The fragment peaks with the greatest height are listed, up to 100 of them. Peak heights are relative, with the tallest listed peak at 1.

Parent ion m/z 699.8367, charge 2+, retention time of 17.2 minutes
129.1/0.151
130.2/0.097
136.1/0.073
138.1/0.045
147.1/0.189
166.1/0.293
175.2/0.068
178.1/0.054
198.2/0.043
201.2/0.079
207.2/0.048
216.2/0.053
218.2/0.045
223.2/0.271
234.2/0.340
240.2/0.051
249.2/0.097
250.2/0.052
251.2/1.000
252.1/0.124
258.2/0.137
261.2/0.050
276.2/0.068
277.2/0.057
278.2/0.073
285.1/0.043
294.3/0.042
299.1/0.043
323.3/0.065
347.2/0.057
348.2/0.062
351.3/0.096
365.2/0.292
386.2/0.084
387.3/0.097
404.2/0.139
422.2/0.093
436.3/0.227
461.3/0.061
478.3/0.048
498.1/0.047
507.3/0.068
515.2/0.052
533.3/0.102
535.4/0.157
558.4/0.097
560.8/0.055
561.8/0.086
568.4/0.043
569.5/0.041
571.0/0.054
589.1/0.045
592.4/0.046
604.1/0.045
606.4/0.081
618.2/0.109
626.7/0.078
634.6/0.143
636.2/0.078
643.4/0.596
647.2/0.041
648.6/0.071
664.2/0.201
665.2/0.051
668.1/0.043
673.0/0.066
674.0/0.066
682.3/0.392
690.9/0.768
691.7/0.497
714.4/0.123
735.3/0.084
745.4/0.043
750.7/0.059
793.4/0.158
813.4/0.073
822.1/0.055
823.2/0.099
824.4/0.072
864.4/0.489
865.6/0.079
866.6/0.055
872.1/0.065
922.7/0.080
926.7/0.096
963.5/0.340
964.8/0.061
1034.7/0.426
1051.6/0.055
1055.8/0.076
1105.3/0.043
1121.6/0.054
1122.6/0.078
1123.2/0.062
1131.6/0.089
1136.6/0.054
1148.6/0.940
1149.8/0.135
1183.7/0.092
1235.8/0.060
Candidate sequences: {"LHNAVAEMEQEK": "confident"}
Precursor error: -1.5 ppm | Explained intensity: 56% | Backbone bonds with an ion: 11 of 11 | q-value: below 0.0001 | Source protein: Centrosomal protein of 112 kDa (CEP112, Q8N8E3)
Peak labels:
m/z 129.1: y1-H2O
m/z 147.1: y1
m/z 223.2: a2
m/z 251.2: b2
m/z 258.2: y2-H2O
m/z 276.2: y2
m/z 347.2: b3-H2O
m/z 348.2: b3-NH3
m/z 365.2: b3
m/z 386.2: y3-H2O
m/z 387.3: y3-NH3
m/z 404.2: y3
m/z 436.3: b4
m/z 507.3: a5
m/z 515.2: y4-H2O
m/z 533.3: y4
m/z 535.4: b5
m/z 606.4: b6
m/z 643.4: y11²⁺
m/z 647.2: y5-NH3
m/z 664.2: y5
m/z 665.2: y5 iso1
m/z 690.9: precursor-H2O²⁺
m/z 793.4: y6
m/z 864.4: y7
m/z 865.6: y7 iso1
m/z 963.5: y8
m/z 1034.7: y9
m/z 1131.6: y10-NH3
m/z 1148.6: y10
m/z 1149.8: y10 iso1

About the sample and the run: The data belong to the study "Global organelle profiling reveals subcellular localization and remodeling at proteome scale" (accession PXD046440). Species listed for the study: Homo sapiens and Human coronavirus OC43. Recorded for this sample: strain: HEK293; material: cells. Enzymatic digestion was performed using trypsin. Instrument: Orbitrap Fusion Lumos; fragmentation: HCD. Expect fragment mass errors of up to 0.5 m/z.